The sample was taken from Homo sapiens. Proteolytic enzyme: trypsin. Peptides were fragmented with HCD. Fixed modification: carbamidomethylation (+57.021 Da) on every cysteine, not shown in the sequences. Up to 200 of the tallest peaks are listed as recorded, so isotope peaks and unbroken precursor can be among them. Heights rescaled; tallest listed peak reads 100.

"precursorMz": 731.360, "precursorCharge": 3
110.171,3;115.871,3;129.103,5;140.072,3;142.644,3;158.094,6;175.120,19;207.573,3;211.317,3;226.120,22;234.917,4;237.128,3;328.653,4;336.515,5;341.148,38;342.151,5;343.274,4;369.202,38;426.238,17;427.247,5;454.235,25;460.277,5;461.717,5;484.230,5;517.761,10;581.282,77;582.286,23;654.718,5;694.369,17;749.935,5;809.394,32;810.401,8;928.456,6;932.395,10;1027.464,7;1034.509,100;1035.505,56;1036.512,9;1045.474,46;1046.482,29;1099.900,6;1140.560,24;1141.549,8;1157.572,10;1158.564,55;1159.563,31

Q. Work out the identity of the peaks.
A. 1034.51 (y9) | 581.28 (y5) | 1035.51 (y9 13C) | 1158.56 (b10) | 1045.47 (b9) | 369.20 (y3) | 341.15 (int. PQD) | 809.39 (y7) | 1159.56 (b10 13C) | 1046.48 (b9 13C) | 454.24 (int. IPQD) | 1140.56 (b10-H2O) | 582.29 (y5 13C) | 226.12 (int. PQ) | 175.12 (y1) | 694.37 (y6) | 932.40 (b8) | 517.76 (y9++) | 1036.51 (y9 13C2) | 810.40 (y7 13C) | 1027.46 (b9-H2O) | 158.09 (y1-NH3) | 484.23 (y4) | 342.15 (int. PQD 13C) | 328.65 (b6-H2O++)

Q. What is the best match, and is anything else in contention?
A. ETGEKEEQ(+0.98)LIPQDIPDGHR
Assignment confidence: very strong, 99%

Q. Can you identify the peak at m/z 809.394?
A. Identity of m/z 809.394: y7 - the last 7 residues (DIPDGHR), charge 1+.